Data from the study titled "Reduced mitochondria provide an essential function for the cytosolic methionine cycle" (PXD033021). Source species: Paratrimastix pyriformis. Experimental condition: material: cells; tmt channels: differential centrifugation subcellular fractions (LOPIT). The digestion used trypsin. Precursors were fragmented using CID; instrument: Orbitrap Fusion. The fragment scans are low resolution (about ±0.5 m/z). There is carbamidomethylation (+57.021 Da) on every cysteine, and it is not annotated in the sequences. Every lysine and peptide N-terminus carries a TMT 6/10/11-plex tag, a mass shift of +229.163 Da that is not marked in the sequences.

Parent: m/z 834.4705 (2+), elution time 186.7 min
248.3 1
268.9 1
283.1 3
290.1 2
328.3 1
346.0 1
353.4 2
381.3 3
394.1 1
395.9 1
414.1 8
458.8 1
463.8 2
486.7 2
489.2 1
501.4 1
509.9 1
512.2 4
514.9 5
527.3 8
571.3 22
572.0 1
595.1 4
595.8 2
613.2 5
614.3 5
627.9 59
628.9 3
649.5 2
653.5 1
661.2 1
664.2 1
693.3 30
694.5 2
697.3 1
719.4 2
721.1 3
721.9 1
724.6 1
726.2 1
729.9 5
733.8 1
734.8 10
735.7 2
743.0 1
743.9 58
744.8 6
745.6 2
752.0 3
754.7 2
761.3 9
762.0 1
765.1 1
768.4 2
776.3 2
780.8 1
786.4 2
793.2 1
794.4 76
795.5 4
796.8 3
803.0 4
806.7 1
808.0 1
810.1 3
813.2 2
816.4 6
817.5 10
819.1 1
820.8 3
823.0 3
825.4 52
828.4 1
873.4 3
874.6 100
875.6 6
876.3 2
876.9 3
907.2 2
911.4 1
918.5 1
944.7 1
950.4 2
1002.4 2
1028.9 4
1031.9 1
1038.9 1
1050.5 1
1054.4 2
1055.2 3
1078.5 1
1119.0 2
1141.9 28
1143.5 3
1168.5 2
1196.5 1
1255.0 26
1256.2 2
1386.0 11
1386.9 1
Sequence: LASLM[Oxidation]IPGLLMTY
Estimated confidence: 90%
Alternative assignments: LSALM[Oxidation]IPGLLMTY [5%]
Formula: C74[13C]4H131N14[15N]O20S2
Share of listed intensity explained: 48%
Backbone bonds with an ion: 7 of 12
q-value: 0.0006
Protein: Uncharacterized protein (PAPYR_6968, A0ABQ8UDY3)
Position in protein: 126-138
Specificity: one end was not made by the enzyme
Order not fixed by the main ion series: L1-L4, P7-G8, T12-Y13
Annotation for the first candidate: y(2) = 283.1 | y(4) = 527.3 | y(7) = 794.4 | y(9) = 1054.4 | b(5) = 761.3 | b(6) = 874.6 | b(8) = 1028.9 | b(9) = 1141.9 | b(10) = 1255.0 | b(11) = 1386.0 | parent-H2O++ = 825.4 | y(7) iso1 = 795.5 | b(6) iso1 = 875.6 | b(10) iso1 = 1256.2 | b(11) iso1 = 1386.9